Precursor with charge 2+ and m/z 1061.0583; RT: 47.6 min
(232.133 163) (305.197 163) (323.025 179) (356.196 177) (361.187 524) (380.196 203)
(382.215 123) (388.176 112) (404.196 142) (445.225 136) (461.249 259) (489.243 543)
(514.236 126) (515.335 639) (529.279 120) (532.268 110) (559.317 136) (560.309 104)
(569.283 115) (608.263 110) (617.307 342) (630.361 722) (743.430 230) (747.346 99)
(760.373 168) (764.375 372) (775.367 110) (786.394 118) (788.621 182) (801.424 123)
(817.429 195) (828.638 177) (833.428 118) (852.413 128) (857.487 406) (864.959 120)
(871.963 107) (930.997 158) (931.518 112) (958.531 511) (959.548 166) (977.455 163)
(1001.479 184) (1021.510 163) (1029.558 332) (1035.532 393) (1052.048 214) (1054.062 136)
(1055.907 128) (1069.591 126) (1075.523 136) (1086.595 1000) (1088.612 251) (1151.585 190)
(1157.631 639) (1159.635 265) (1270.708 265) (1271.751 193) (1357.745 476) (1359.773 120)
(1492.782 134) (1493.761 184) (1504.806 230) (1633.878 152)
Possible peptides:
* NFVQQFSLAGATNLN[Deamidated]GGLLR, 0.99
Theoretical neutral mass: 2120.1015 Da; Precursor error: +0.3 ppm; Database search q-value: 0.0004; Precursor neutral mass: 2120.102 Da; Residues whose order the peaks leave open: N1-V3, G16-R20
Assignments:
356.196	VQQ internal
361.187	b3
404.196	QQF internal
461.249	a4
489.243	b4
515.335	y5
617.307	b5
630.361	y6
743.430	y7
747.346	b6-NH3
764.375	b6
857.487	y8
871.963	y17-H2O²⁺
958.531	y9
1029.558	y10
1035.532	b9
1052.048	parent-H2O²⁺
1075.523	b10-NH3
1086.595	y11
1157.631	y12
1270.708	y13
1357.745	y14
1504.806	y15

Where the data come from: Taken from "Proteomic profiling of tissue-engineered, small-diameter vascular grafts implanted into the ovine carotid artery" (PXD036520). Source organism: Ovis aries. Tissue homogenised in T-PER with protease inhibitors, acetone precipitation, urea, DTT/iodoacetamide, trypsin digestion, stage-tip desalting; label-free shotgun UHPLC-MS/MS on timsTOF Pro. The proteins had been digested by trypsin. Data acquired on timsTOF Pro.